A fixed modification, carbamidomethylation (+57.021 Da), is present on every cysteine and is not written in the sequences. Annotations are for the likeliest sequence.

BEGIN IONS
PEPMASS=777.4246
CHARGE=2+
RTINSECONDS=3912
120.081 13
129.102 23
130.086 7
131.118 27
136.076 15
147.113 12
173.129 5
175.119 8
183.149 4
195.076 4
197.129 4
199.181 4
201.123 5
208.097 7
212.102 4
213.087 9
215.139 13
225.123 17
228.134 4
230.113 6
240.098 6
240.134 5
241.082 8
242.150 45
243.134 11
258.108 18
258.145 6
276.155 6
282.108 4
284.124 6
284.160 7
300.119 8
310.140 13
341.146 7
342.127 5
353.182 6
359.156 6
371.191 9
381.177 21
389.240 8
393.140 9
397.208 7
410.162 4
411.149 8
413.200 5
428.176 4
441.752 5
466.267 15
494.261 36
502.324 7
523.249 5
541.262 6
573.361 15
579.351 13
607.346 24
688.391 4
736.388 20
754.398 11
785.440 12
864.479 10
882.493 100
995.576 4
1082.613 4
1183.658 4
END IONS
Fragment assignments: y1 (147.113), y2 (276.155), y3 (389.240), y4 (502.324), y5 (573.361), y6 (688.391), y7 (785.440), y8 (882.493), y8++ (441.752), y9 (995.576), y10 (1082.613), y11 (1183.658), b2 (242.150), b3 (371.191), y1-H2O (129.102), y1-NH3 (130.086), y2-H2O (258.145), y8-H2O (864.479), b2-NH3 (225.123), b3-H2O (353.182), b5-H2O (541.262), internal-PDA (284.124), internal-PPD (310.140), internal-QET-H2O (341.146), internal-QET (359.156), internal-PPDA (381.177), internal-PDAL (397.208), internal-PPDAL (494.261), internal-PPDALL (607.346)
What it could be:
  IQETSLPPDALLEK [99%]
Explained intensity: 59%
Source protein: HTH cro/C1-type domain-containing protein (TDE_2608, Q73JG7)
Protein positions: 77-90
Observed mass: 1552.835 Da

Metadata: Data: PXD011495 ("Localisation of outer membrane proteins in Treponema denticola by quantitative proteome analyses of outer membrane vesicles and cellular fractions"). This sample is of Treponema denticola ATCC 35405 origin. Conditions of this sample: strain: ATCC 35405. The proteins underwent trypsin digestion. Instrument: Q Exactive.